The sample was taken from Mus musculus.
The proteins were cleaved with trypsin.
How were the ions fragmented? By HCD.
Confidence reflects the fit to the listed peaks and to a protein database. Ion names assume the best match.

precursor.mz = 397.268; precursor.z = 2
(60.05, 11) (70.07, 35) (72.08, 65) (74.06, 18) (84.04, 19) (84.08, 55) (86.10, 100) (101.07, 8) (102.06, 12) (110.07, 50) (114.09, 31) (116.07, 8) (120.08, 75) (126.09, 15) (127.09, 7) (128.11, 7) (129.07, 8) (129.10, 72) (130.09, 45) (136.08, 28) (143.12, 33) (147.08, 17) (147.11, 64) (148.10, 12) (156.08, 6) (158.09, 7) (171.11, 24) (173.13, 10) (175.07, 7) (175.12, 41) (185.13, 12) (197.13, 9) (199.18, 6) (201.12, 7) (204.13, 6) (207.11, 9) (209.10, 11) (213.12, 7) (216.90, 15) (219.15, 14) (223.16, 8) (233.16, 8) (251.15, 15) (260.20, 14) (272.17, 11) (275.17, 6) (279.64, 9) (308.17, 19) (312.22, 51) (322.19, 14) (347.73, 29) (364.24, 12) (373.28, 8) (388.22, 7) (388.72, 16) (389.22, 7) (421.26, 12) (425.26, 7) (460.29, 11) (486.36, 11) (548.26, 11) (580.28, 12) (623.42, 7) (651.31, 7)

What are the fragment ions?
y1 +K 147.11, y2 +L 260.20, y3 +I 373.28, y4 +L 486.36, y5 +H 623.42, y5++ 312.22, y6++ +A 347.73, b2 +VA 171.11, b3 +H 308.17, b4 +L 421.26, y1-H2O 129.10, y1-NH3 130.09, a2 143.12, internal AH 209.10, internal HL-CO 223.16, internal HL 251.15, internal AHL 322.19, internal HLI 364.24, immonium V 72.08, immonium K-NH3 84.08, immonium L/I 86.10, immonium H 110.07

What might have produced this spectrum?
VAHLILK [0.99]

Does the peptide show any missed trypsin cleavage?
Missed cleavages: none.

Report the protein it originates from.
Lactase/phlorizin hydrolase (Lct, F8VPT3), residues 572 to 578.

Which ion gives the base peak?
The signal at m/z 86.10 is annotated immonium L/I: the immonium ion of leucine or isoleucine.

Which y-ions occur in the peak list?
y1, y2, y3, y4, y5 and y6.